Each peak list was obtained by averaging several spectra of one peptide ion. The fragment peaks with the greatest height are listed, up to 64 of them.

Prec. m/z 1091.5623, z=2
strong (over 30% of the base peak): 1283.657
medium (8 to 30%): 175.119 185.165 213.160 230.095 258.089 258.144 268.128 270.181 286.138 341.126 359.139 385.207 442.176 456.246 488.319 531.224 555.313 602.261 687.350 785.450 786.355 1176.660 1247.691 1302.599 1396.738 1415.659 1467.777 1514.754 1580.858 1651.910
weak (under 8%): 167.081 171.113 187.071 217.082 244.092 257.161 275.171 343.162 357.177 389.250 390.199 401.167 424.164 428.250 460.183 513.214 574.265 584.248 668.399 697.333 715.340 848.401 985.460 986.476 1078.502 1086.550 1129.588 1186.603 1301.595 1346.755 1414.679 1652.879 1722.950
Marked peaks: 175.119 is y1, 230.095 is a2, 258.089 is b2, 341.126 is b3-H2O, 359.139 is b3, 389.250 is y3, 442.176 is b4-H2O, 460.183 is b4, 488.319 is y4, 513.214 is b5-H2O, 531.224 is b5, 574.265 is a6, 584.248 is b6-H2O, 602.261 is b6, 687.350 is a7, 697.333 is b7-H2O, 715.340 is b7, 785.450 is y7, 1129.588 is y10, 1186.603 is y11, 1283.657 is y12, 1396.738 is y13, 1467.777 is y14, 1580.858 is y15, 1651.910 is y16, 1722.950 is y17
Sequence: PC(cam)TTAALALPGSQEPAEVTLR
How sure: 99%
PTMs: carbamidomethylation on C2; Elemental formula: C93H156N26O32S; Intensity explained: 54%; Bond coverage: 14 of 20; Order not fixed by the main ion series: P1-C2, S12-E14, P15-E17, T19-L20

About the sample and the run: Source species: Escherichia coli. Precursors were fragmented using HCD.